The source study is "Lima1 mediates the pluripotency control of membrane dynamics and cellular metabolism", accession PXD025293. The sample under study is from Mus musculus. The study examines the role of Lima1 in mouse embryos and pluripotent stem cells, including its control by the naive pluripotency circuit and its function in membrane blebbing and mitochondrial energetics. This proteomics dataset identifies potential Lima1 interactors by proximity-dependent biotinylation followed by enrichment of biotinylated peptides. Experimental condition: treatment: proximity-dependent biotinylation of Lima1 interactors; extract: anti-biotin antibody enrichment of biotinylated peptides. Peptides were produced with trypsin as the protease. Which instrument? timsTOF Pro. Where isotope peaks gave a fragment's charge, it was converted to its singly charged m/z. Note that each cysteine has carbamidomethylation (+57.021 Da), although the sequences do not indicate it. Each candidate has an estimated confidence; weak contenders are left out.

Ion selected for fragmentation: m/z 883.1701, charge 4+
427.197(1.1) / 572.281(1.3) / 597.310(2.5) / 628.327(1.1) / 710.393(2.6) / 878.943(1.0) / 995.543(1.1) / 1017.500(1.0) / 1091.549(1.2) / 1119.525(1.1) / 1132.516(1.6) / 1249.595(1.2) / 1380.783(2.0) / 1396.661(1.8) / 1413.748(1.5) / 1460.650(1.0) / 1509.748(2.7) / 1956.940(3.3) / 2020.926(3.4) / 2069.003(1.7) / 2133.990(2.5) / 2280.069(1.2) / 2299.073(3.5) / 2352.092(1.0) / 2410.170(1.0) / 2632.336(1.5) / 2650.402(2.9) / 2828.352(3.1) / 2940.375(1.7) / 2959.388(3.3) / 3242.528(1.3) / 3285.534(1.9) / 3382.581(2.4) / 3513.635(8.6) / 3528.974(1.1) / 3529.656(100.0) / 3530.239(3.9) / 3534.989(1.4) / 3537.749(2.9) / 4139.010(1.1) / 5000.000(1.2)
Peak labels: y5 597.310 | y6 710.393 | y8 1017.500 | y9 1132.516 | y12 1460.650 | y16 2020.926 | y17 2133.990 | y27 3285.534 | y28 3382.581 | b5 572.281 | b11 1249.595 | b12 1396.661 | b13 1509.748 | b16 1956.940 | b19 2299.073 | y24-H2O 2940.375 | precursor 3529.656
What it could be:
1. FPNNVEPVTNHFITQW[+31.9898]LNDVDCFLGLHDR, strong, 85%
Modifications: dioxidation on W16; Monoisotopic mass: 3528.6521 Da; Precursor mass error: -0.2 ppm; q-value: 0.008; From protein: Importin-7 (Ipo7, Q9EPL8); Location: 806-834